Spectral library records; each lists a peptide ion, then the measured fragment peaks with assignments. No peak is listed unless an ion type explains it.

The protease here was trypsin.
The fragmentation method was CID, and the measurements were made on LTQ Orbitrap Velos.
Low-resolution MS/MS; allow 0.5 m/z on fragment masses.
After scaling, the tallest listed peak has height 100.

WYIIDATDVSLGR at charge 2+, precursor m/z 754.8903
322.10	36	a(2)
345.23	5	y(3)
350.07	43	b(2)
351.10	6	b(2) M+1
432.22	21	y(4)
446.18	3	b(3)-NH3
463.12	39	b(3)
464.21	7	b(3) M+1
531.25	33	y(5)
532.34	8	y(5) M+1
548.36	7	a(4)
576.31	12	b(4)
646.32	23	y(6)
647.33	5	y(6) M+1
691.31	13	b(5)
745.61	9	prec-H2O^2+
747.36	15	y(7)
800.37	3	y(8)-H2O
818.42	45	y(8)
819.46	11	y(8) M+1
845.41	5	b(7)-H2O
863.37	6	b(7)
915.50	5	y(9)-H2O
933.43	100	y(9)
934.41	26	y(9) M+1
978.40	8	b(8)
979.37	3	b(8) M+1
1028.50	7	y(10)-H2O
1029.58	3	y(10)-H2O M+1
1046.49	98	y(10)
1047.48	36	y(10) M+1
1059.43	6	b(9)-H2O
1077.35	14	b(9)
1078.48	7	b(9) M+1
1141.57	5	y(11)-H2O
1159.56	78	y(11)
1160.60	31	y(11) M+1
1164.51	4	b(10)
1277.72	3	b(11)
1322.59	4	y(12)
Probability correct: 99%

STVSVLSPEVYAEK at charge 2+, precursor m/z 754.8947
270.13	3	b(3)-H2O
357.12	3	b(4)-H2O
375.14	2	b(4)
456.23	12	b(5)-H2O
474.18	5	b(5)
510.23	7	y(4)
511.29	2	y(4) M+1
569.26	11	b(6)-H2O
570.19	2	b(6)-H2O M+1
587.29	8	b(6)
656.37	6	b(7)-H2O
661.00	4	y(12)^2+
674.46	6	b(7)
745.99	3	prec-H2O^2+
835.39	54	y(7)
836.47	12	y(7) M+1
922.43	100	y(8)
923.41	21	y(8) M+1
999.48	4	b(10)
1017.54	7	y(9)-H2O
1035.44	74	y(9)
1036.48	20	y(9) M+1
1162.53	3	b(11)
1221.62	8	y(11)
1222.66	3	y(11) M+1
1362.66	3	b(13)
1363.58	3	b(13) M+1
Probability correct: 99%

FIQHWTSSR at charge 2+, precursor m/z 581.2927
233.12	23	a(2)
261.11	11	b(2)
318.58	5	y(5)^2+
349.19	11	y(3)
387.33	16	y(6)^2+
389.23	10	b(3)
450.27	41	y(4)
507.90	22	y(8)^2+
526.28	18	b(4)
572.46	61	prec-H2O^2+
636.31	84	y(5)
637.31	23	y(5) M+1
684.36	7	a(5)
712.34	19	b(5)
713.41	6	b(5) M+1
773.38	100	y(6)
774.41	38	y(6) M+1
813.40	9	b(6)
883.41	10	b(7)-NH3 or y(7)-H2O
901.44	48	y(7)
902.42	21	y(7) M+1
Probability correct: 99%

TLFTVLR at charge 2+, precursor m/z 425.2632
187.08	28	a(2)
215.05	20	b(2)
288.21	2	y(2)
318.19	4	y(5)^2+
362.17	5	b(3)
387.23	2	y(3)
416.12	20	prec-H2O^2+
463.21	2	b(4)
488.31	12	y(4)
635.38	100	y(5)
636.31	5	y(5) M+1
Probability correct: 98%